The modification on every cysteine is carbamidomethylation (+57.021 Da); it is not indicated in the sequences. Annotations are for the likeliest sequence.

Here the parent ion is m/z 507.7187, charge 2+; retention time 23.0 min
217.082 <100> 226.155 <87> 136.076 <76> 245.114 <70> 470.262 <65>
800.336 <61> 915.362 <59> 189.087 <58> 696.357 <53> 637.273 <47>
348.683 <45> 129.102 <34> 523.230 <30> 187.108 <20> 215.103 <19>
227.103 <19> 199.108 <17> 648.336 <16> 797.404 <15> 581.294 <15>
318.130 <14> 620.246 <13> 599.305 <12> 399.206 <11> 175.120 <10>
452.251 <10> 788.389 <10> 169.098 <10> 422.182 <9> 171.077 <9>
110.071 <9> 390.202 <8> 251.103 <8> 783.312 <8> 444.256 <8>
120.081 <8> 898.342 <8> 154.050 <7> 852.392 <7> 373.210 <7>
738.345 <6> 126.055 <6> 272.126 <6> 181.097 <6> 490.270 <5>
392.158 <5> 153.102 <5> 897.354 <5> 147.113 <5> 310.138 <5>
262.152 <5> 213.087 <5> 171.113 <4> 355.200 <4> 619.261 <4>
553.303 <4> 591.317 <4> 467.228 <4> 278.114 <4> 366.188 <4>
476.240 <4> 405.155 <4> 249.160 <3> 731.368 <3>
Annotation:
ion	m/z
imm Y	136.076
y6	800.336
y7	915.362
y5	637.273
y4	523.230
a2	187.108
b2	215.103
y5-NH3	620.246
y1	175.120
y3	422.182
y6-NH3	783.312
y7-NH3	898.342
y6-NH3²⁺	392.158
y7-H2O	897.354
y5-H2O²⁺	310.138
y2	262.152
y5-H2O	619.261
y3-NH3	405.155
Peptide: VDYNTCSR [almost certain]
Mods: only the fixed ones | Chemical formula: C40H63N13O16S | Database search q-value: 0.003 | Taxon: Danio rerio | Cleavage: one end was not made by the enzyme | Residues the ladder does not order: none

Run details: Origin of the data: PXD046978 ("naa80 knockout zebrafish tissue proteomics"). The sample analysed here came from Danio rerio. Experimental condition: material: gut; genotype: wild type. Proteins were cut into peptides with trypsin. These are HCD spectra acquired on Orbitrap Exploris 480.